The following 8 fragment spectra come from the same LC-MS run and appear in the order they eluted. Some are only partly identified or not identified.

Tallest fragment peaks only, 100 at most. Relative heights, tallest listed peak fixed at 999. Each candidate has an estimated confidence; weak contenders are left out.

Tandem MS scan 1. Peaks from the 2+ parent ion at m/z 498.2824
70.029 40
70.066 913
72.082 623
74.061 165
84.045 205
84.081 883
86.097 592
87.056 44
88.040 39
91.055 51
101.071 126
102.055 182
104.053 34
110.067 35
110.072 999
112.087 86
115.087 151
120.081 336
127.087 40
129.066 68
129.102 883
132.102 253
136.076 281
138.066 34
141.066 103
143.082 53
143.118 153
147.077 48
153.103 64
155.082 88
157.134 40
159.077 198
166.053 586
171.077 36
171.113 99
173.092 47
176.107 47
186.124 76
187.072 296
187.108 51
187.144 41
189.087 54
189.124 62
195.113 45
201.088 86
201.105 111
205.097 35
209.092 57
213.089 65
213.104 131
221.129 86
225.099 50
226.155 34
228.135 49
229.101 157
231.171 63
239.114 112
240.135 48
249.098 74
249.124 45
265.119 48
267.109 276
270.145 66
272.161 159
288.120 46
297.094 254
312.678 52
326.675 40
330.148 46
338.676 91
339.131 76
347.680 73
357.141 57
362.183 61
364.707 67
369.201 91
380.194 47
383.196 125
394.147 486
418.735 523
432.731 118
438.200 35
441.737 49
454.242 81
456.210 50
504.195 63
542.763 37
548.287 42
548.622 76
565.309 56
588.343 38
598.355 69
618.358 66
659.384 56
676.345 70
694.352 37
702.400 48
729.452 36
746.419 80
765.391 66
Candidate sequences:
1. HELGKEAVL, 0.99
Mods: none
Calculated mass: 994.5447 Da
Precursor error: +5.5 ppm
Matched peaks: immonium V (72.082) | immonium E-H2O (84.045) | immonium K-NH3 (84.081) | immonium L/I (86.097) | immonium E (102.055) | immonium H (110.072) | y1 (132.102) | y2 (231.171) | a2 (239.114) | b2-H2O (249.098) | b2 (267.109) | b6-H2O++ (338.676) | b6++ (347.680) | b3-H2O (362.183) | b3 (380.194) | b7++ (383.196) | b8++ (432.731) | b5-NH3 (548.287) | b5 (565.309) | y6-H2O (598.355) | b6-H2O (676.345) | b6 (694.352) | y7 (729.452) | b7 (765.391)

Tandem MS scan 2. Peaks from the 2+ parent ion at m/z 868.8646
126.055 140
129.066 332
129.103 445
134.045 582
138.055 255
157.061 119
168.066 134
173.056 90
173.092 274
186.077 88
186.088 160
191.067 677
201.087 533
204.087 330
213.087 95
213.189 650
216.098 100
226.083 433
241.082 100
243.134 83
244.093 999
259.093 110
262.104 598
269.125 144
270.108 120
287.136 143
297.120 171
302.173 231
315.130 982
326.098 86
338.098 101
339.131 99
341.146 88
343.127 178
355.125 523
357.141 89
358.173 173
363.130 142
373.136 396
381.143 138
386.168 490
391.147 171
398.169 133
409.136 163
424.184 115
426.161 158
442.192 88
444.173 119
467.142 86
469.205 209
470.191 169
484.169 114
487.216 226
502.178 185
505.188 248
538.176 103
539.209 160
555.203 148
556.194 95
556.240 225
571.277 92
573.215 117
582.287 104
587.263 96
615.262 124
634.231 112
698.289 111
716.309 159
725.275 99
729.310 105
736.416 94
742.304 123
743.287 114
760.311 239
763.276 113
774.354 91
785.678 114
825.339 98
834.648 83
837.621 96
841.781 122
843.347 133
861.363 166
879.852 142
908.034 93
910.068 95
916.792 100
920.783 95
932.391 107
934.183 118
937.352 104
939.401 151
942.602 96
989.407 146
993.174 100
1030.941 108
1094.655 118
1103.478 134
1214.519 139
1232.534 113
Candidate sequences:
1. AENATSGETLEENEAGD, 0.99
Mods: none
Calculated mass: 1735.7020 Da
Precursor error: +7.3 ppm
Matched peaks: int AG (129.066) | y1 (134.045) | y2-H2O (173.056) | a2 (173.092) | int NA (186.088) | y2 (191.067) | b2 (201.087) | int EE-H2O (241.082) | int LE (243.134) | y3-H2O (244.093) | int EE (259.093) | y3 (262.104) | a3 (287.136) | b3-H2O (297.120) | b3 (315.130) | a4 (358.173) | y4-H2O (373.136) | b4 (386.168) | y4 (391.147) | int ENEA (444.173) | b5-H2O (469.205) | b5-NH3 (470.191) | b5 (487.216) | int EENE (502.178) | y5 (505.188) | b6-H2O (556.240) | y6 (634.231) | b8-H2O (742.304) | b8-NH3 (743.287) | b8 (760.311) | y7 (763.276) | b9-H2O (843.347) | b9 (861.363) | b11 (1103.478) | b12-H2O (1214.519) | b12 (1232.534)

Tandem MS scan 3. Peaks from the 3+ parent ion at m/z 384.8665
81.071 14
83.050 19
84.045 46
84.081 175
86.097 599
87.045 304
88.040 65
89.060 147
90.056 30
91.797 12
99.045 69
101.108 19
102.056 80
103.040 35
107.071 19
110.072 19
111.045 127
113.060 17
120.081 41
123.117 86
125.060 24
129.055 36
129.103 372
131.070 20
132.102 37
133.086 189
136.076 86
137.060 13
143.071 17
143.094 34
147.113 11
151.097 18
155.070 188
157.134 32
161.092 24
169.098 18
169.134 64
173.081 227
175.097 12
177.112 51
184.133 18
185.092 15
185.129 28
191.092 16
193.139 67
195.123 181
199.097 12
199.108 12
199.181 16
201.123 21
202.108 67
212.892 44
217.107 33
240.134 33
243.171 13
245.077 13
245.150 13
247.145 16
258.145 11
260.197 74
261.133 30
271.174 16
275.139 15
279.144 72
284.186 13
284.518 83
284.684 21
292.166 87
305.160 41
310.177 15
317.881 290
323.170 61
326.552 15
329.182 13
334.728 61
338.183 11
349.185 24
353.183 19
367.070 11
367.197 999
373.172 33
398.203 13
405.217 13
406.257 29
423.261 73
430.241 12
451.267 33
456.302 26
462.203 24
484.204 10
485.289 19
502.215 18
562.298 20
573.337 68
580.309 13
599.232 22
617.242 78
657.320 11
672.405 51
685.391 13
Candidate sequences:
1. KEDEDIYKL, 0.99
Mods: none
Calculated mass: 1151.5710 Da
Precursor error: +5.8 ppm
Matched peaks: immonium E-H2O (84.045) | immonium K-NH3 (84.081) | immonium L/I (86.097) | immonium D (88.040) | a1 (101.108) | immonium E (102.056) | y1 (132.102) | immonium Y (136.076) | b2-H2O (240.134) | y2-NH3 (243.171) | b2 (258.145) | y2 (260.197) | b3 (373.172) | y3 (423.261) | b4-H2O (484.204) | b4 (502.215) | b5-H2O (599.232) | b5 (617.242)

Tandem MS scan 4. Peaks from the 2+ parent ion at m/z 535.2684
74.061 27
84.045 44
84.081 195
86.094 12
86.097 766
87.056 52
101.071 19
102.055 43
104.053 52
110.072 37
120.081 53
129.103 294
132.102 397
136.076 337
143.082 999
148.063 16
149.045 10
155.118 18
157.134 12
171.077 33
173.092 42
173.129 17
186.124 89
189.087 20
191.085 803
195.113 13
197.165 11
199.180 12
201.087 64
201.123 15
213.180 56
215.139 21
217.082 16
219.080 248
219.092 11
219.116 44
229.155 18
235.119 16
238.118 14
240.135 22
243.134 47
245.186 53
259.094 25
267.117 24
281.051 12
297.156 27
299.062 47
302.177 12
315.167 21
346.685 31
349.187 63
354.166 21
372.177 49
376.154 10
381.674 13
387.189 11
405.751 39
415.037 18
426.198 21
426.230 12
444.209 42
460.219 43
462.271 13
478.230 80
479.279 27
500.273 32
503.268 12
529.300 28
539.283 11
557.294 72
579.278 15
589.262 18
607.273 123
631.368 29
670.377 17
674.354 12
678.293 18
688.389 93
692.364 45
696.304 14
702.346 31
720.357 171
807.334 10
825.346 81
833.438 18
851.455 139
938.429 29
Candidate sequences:
1. SMYGKEELL, 0.99
Mods: none
Calculated mass: 1068.5161 Da
Precursor error: +5.7 ppm
Matched peaks: immonium E-H2O (84.045) | immonium K-NH3 (84.081) | immonium L/I (86.097) | immonium E (102.055) | immonium M (104.053) | y1 (132.102) | immonium Y (136.076) | int GK (186.124) | a2 (191.085) | int EL-CO (215.139) | b2 (219.080) | int EL (243.134) | y2 (245.186) | int EE (259.094) | int GKE-H2O (297.156) | int GKE (315.167) | int YGK (349.187) | int EEL-H2O (354.166) | int EEL (372.177) | int KEE (387.189) | y7++ (426.230) | int GKEE (444.209) | int YGKE (478.230) | int KEEL (500.273) | y4 (503.268) | y5 (631.368) | y6-H2O (670.377) | b6-H2O (678.293) | y6 (688.389) | b6 (696.304) | b7-H2O (807.334) | b7 (825.346) | y7-H2O (833.438) | y7 (851.455) | b8 (938.429)

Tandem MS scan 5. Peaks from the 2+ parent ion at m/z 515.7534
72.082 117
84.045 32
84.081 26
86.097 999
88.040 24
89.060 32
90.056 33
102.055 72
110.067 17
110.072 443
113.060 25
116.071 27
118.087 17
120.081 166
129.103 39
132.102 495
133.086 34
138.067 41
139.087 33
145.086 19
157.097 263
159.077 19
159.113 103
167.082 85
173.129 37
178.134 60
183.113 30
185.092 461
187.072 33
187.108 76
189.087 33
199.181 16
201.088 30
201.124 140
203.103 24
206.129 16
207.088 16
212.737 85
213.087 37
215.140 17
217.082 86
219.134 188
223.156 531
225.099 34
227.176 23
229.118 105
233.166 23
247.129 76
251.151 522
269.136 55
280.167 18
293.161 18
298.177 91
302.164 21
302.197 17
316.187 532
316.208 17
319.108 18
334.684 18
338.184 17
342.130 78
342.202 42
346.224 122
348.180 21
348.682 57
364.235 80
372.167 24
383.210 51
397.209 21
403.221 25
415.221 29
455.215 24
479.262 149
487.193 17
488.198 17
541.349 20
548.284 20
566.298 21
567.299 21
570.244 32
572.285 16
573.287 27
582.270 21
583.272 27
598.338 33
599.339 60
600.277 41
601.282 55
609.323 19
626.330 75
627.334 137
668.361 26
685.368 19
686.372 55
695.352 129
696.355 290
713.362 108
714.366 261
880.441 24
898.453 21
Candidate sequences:
1. SELPDEIDI, 0.30
2. something unlisted, 0.70
Matched peaks: immonium E-H2O (84.045) | immonium L/I (86.097) | immonium D (88.040) | immonium E (102.055) | y1 (132.102) | a2 (189.087) | b2 (217.082) | y2-H2O (229.118) | y2 (247.129) | int PDE (342.130) | y3-H2O (342.202) | int ELPD (455.215) | int PDEID (570.244)

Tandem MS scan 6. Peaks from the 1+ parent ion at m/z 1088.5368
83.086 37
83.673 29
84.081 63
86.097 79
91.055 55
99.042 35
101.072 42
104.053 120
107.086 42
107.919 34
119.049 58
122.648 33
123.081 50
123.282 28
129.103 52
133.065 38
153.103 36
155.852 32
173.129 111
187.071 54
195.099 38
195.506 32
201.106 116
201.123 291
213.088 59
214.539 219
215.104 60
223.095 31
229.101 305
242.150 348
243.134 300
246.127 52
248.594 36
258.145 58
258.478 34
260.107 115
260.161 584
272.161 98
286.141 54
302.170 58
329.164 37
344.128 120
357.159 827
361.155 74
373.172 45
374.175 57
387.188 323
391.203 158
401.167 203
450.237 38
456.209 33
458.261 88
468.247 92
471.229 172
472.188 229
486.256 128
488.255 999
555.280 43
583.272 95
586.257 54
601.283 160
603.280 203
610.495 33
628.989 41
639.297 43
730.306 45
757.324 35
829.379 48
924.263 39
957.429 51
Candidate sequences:
1. SLADVDPMQL, 0.99
Mods: none
Calculated mass: 1087.5220 Da
Precursor error: +6.9 ppm
Matched peaks: immonium L/I (86.097) | immonium Q (101.072) | immonium M (104.053) | a2 (173.129) | int AD (187.071) | int PM-CO (201.106) | b2 (201.123) | int DP (213.088) | int DV (215.104) | int PM (229.101) | y2-H2O (242.150) | int MQ (260.107) | y2 (260.161) | b3 (272.161) | int ADV (286.141) | int DPM (344.128) | int PMQ (357.159) | b4 (387.188) | y3 (391.203) | int ADVD (401.167) | a5 (458.261) | b5-H2O (468.247) | int DPMQ (472.188) | b5 (486.256) | y4 (488.255) | b6-H2O (583.272) | y5-NH3 (586.257) | b6 (601.283) | y5 (603.280) | b8 (829.379) | b9 (957.429)

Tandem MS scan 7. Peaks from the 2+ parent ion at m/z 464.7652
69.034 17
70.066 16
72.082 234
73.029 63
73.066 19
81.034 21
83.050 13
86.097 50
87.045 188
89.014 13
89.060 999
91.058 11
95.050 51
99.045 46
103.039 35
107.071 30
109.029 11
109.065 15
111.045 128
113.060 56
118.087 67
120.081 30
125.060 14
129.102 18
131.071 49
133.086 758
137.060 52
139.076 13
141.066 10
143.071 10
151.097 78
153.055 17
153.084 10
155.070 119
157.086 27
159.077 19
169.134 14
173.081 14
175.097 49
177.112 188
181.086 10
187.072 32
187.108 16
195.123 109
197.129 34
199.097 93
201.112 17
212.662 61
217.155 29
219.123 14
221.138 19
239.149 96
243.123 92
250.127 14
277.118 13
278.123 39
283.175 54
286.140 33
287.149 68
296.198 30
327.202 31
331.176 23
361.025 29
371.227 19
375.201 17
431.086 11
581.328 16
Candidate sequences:
1. GEVMPVVVV, 0.85
2. something unlisted, 0.15
Mods: none
Calculated mass: 927.5099 Da
Precursor error: +6.4 ppm
Matched peaks: immonium P (70.066) | immonium V (72.082) | y1 (118.087) | a2 (159.077) | b2 (187.072) | y2 (217.155) | b3 (286.140)

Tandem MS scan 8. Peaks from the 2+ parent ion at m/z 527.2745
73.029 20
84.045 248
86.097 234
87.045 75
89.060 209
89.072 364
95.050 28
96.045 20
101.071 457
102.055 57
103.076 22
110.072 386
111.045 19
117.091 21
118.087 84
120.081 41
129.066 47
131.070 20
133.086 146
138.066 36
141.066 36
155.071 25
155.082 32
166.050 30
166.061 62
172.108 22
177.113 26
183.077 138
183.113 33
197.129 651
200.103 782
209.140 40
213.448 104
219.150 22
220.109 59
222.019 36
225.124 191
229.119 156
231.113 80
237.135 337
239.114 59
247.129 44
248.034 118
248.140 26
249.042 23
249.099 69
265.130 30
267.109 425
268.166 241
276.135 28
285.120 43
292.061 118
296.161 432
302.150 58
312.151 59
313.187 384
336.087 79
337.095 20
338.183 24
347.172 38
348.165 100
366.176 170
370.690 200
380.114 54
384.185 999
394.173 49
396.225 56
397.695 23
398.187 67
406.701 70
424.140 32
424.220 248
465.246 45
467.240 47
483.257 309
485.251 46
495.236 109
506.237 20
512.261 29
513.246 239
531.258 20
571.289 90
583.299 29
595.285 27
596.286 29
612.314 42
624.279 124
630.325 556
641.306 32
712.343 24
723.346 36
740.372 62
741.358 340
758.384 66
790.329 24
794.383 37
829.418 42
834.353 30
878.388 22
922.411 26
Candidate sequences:
1. (-17.03)-QLAQFVHEV, 0.99
Mods: cyclisation to pyroglutamate on the N-terminus
Calculated mass: 1052.5291 Da
Precursor error: +5.1 ppm
Matched peaks: a1 (84.045) | immonium L/I (86.097) | immonium Q (101.071) | immonium E (102.055) | immonium H (110.072) | y1 (118.087) | immonium F (120.081) | int AQ-CO (172.108) | a2 (197.129) | int AQ (200.103) | int VH-CO (209.140) | b2 (225.124) | y2-H2O (229.119) | int VH (237.135) | int HE-CO (239.114) | y2 (247.129) | int QF-CO (248.140) | int HE-H2O (249.099) | int HE (267.109) | a3 (268.166) | int QF (276.135) | b3 (296.161) | int LAQ (313.187) | int AQF (347.172) | y3-H2O (366.176) | y6-H2O++ (370.690) | y3 (384.185) | a4 (396.225) | y7-NH3++ (406.701) | b4 (424.220) | y4-H2O (465.246) | y4 (483.257) | int QFVH (512.261) | int FVHE (513.246) | b5 (571.289) | y5-H2O (612.314) | y5 (630.325) | y6-H2O (740.372) | y6-NH3 (741.358) | y6 (758.384) | y7 (829.418)

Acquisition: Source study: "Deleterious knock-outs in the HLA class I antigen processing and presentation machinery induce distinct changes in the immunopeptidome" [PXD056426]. The sample originates from Homo sapiens. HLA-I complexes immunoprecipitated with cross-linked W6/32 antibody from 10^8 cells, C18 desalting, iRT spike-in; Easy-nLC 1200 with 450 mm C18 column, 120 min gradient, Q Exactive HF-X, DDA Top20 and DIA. The sample: strain: HAP1; material: cultured cells; extract: HLA class I immunopeptides (W6/32 immunoprecipitation). The peptides under study were measured in the absence of a protease digestion step. How were the ions fragmented? By HCD.